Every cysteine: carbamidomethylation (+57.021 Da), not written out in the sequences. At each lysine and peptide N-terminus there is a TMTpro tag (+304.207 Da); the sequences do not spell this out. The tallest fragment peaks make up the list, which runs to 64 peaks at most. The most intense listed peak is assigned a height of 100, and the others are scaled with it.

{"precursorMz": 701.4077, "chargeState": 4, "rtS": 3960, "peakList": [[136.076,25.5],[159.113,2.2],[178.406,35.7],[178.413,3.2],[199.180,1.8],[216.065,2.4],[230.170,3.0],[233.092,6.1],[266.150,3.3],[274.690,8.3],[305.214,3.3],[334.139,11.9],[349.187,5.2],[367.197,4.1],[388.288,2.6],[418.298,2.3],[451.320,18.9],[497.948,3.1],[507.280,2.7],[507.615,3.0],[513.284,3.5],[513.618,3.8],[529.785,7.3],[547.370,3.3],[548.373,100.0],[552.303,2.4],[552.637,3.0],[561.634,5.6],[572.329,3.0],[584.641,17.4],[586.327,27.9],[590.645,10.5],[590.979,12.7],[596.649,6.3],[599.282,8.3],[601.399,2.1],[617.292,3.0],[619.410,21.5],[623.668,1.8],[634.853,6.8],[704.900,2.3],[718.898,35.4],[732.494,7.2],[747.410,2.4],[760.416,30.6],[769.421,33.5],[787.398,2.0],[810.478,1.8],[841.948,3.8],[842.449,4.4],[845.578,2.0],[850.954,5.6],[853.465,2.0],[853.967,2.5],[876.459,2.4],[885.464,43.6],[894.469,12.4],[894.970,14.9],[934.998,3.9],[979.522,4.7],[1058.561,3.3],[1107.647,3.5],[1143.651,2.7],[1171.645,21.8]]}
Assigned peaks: 451.320 y1, 548.373 y2, 274.690 y2²⁺, 619.410 y3, 732.494 y4, 845.578 y5, 418.298 b1, 810.478 b5, 1058.561 b7, 529.785 b7²⁺, 1171.645 b8, 586.327 b8²⁺, 634.853 b9²⁺, 718.898 b11²⁺, 769.421 b12²⁺, 850.954 b13²⁺, 894.469 b14²⁺, 979.522 b16²⁺, 601.399 y3-H2O, 1107.647 b8-CH4SO, 760.416 b12-H2O²⁺, 841.948 b13-H2O²⁺, 885.464 b14-H2O²⁺, 934.998 b15-H2O²⁺, 1143.651 a8, 266.150 int(PPA), 367.197 int(PPAT), 617.292 int(PPATYS), 136.076 Y immonium, 305.214 tag ion, 842.449 b13-H2O²⁺ M+1, 894.970 b14²⁺ M+1
Sequence: IAPSHTM[+15.9949]IPPATYSVALLAPK (very strong, 99%)
PTMs: oxidation on M7
Formula: C117[13C]14H214N26[15N]4O34S
Precursor error: +0.2 ppm
Explained intensity: 72%
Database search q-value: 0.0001
Protein match: Biorientation of chromosomes in cell division protein 1-like 1 (BOD1L1, Q8NFC6)
Position in protein: 2578-2598
Neutral mass: 2801.602 Da
Order not shown by the fragments: A2-H5, T6-M7, P10-A11, V15-A16

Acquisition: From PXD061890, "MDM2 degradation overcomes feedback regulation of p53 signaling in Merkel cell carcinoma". Origin (species): Homo sapiens. The protein sample was treated with trypsin for digestion. The spectra come from Orbitrap Fusion Lumos, and fragmentation was by HCD.